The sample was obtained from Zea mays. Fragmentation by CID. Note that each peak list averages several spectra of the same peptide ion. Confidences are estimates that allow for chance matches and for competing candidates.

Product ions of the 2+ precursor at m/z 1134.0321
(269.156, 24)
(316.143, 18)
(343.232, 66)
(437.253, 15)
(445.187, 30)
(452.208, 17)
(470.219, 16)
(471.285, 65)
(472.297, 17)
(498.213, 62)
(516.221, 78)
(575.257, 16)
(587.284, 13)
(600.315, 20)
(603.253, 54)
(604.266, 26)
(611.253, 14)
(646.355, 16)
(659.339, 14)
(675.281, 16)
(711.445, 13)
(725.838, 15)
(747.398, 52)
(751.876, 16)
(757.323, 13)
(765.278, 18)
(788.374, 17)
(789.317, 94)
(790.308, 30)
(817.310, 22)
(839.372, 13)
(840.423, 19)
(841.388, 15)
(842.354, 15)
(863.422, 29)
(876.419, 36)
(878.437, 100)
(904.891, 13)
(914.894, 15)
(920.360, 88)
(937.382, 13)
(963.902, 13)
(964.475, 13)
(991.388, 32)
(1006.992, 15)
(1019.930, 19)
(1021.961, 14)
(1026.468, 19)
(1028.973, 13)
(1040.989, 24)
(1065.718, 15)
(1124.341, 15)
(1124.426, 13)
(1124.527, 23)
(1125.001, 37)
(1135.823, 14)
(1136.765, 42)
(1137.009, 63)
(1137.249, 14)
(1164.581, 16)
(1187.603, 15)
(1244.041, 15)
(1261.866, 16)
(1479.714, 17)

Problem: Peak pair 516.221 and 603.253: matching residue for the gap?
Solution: The step is 87.032; serine (S) has residue mass 87.032 and matches it.

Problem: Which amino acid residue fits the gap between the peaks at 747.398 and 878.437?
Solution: That is a gap of 131.039, so it matches methionine (M) (residue mass 131.040).

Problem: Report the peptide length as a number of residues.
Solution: Number of residues: 22.

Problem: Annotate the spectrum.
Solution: 316.143 = b3+; 343.232 = y3+; 445.187 = b4+; 471.285 = y5+; 498.213 = b5-H2O+; 516.221 = b5+; 575.257 = a6+; 600.315 = y6+; 603.253 = b6+; 604.266 = b6+ isotope; 747.398 = y7+; 789.317 = b8+; 790.308 = b8+ isotope; 876.419 = y17++; 878.437 = y8+; 920.360 = b9+; 991.388 = b10+; 1040.989 = y20++; 1125.001 = prec-H2O++

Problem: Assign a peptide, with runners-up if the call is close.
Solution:
1. SVEEASN(+0.98)AMALDGIMFEGAPVK, probability 99%

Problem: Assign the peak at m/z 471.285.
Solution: m/z 471.285 is y5+: the last 5 residues (GAPVK), charge 1+.

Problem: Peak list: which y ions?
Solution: y3, y5, y6, y7, y8, y17 and y20.

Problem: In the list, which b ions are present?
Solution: b3, b4, b5, b6, b8, b9 and b10.